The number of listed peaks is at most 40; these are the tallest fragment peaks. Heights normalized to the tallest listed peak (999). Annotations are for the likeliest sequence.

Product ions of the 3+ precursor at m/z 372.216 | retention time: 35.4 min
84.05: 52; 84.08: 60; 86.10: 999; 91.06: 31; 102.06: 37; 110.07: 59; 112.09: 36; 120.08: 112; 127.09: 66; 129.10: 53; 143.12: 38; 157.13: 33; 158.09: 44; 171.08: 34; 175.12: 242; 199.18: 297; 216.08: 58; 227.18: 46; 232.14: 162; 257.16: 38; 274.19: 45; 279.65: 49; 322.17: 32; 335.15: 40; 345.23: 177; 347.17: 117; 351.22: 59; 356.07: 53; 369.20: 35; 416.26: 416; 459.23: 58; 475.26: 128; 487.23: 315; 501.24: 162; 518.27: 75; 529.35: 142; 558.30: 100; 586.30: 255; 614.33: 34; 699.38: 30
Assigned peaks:
  175.12 y1 +R
  274.19 y2 +V
  345.23 y3 +A
  416.26 y4 +A
  529.35 y5 +L
  487.23 b5
  586.30 b6 +V
  699.38 b7 +L
  158.09 y1-17
  257.16 y2-17
  459.23 a5
  558.30 a6
  84.05 imm(E-18)
  86.10 imm(L/I)
  102.06 imm(E)
  112.09 imm(R-17)
Leading candidate: GRGSEVLAAVR
Match confidence: secure, 99%
Modified residues: none; Formula: C46H83N17O15; Share of listed intensity explained: 62%; Precursor neutral mass: 1113.626 Da

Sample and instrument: Species sampled: Methanococcus maripaludis. Conditions of this sample: strain: JJ (DSM 2067); genome: CP026606; material: cells; medium: McSe medium. The proteins underwent trypsin digestion. The instrument in this experiment was Q Exactive; ions were fragmented by HCD.